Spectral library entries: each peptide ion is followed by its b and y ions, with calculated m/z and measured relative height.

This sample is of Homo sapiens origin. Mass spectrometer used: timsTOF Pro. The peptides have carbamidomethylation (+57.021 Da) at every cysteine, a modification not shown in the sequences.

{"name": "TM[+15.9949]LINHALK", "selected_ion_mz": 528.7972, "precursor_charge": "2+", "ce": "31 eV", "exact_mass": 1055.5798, "peak_list": [[249.090, 28, "b2"], [260.197, 84, "y2"], [331.234, 31, "y3"], [362.174, 39, "b3"], [468.293, 65, "y4"], [475.258, 17, "b4"], [582.336, 100, "y5"], [589.301, 19, "b5"], [695.420, 30, "y6"], [726.360, 6, "b6"], [797.397, 28, "b7"], [808.504, 74, "y7"], [910.482, 21, "b8"], [955.539, 18, "y8"]]}

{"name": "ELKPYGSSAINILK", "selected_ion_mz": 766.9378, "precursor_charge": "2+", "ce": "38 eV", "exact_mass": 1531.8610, "peak_list": [[260.197, 63, "y2"], [371.229, 51, "b3"], [373.281, 82, "y3"], [468.282, 60, "b4"], [487.324, 28, "y4"], [600.408, 27, "y5"], [631.345, 100, "b5"], [671.445, 59, "y6"], [758.477, 52, "y7"], [775.398, 26, "b7"], [902.531, 60, "y9"], [933.468, 48, "b9"], [1046.552, 76, "b10"], [1065.594, 30, "y10"], [1160.595, 73, "b11"], [1162.647, 63, "y11"], [1273.679, 71, "b12"]]}

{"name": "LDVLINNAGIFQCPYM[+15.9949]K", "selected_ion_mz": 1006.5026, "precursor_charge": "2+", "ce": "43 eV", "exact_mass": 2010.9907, "peak_list": [[229.118, 71, "b2"], [294.148, 46, "y2"], [328.187, 95, "b3"], [441.271, 64, "b4"], [457.212, 45, "y3"], [554.264, 100, "y4"], [554.355, 41, "b5"], [668.398, 8, "b6"], [714.295, 53, "y5"], [782.441, 34, "b7"], [842.354, 20, "y6"], [853.478, 22, "b8"], [910.499, 11, "b9"], [989.422, 37, "y7"], [1023.583, 20, "b10"], [1102.506, 45, "y8"], [1159.527, 20, "y9"], [1170.652, 23, "b11"], [1230.565, 44, "y10"], [1344.608, 16, "y11"], [1458.650, 46, "y12"], [1458.741, 16, "b13"], [1571.734, 34, "y13"]]}

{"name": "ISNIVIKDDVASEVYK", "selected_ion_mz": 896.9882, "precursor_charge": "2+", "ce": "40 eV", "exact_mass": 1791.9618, "peak_list": [[428.250, 100, "b4"], [910.452, 34, "y8"], [1025.479, 24, "y9"], [1153.573, 26, "y10"], [1266.658, 12, "y11"], [1365.726, 24, "y12"]]}